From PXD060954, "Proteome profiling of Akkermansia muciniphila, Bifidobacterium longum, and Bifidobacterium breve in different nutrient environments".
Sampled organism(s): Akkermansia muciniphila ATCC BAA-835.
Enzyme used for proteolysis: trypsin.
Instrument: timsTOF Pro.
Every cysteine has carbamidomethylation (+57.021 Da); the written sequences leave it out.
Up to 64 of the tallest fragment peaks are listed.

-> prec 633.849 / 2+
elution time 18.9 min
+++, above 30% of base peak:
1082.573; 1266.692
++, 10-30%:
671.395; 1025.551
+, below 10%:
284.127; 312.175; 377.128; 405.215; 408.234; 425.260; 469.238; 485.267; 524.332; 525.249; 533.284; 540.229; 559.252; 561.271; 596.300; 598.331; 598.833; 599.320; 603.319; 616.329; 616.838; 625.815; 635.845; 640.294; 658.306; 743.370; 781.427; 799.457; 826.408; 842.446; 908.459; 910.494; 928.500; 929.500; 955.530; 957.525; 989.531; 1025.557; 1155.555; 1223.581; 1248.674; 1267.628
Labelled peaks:
y2	312.175
y3	425.260
y4	524.332
y5	671.395
y6	799.457
y7	928.500
y8	1025.551
y9	1082.573
y10(2+)	598.331
b6	596.300
b7	743.370
b8	842.446
b9	955.530
y3-NH3	408.234
y7-H2O	910.494
y9-NH3(2+)	533.284
precursor	1266.692
y10(2+) 13C	598.833
y7 13C	929.500
First choice: ALGPEQFVLHR (99%)
Molecular formula: C58H91N17O15; Calculated mass: 1265.6881 Da; Matched intensity: 82%; Backbone bonds with an ion: 9 of 10; Protein: Cell division protein FtsA (ftsA, B2ULV3); Position in protein: 119-129; Measured neutral mass: 1265.683 Da; Specificity: one end was not made by the enzyme; Residues the ladder does not order: H10-R11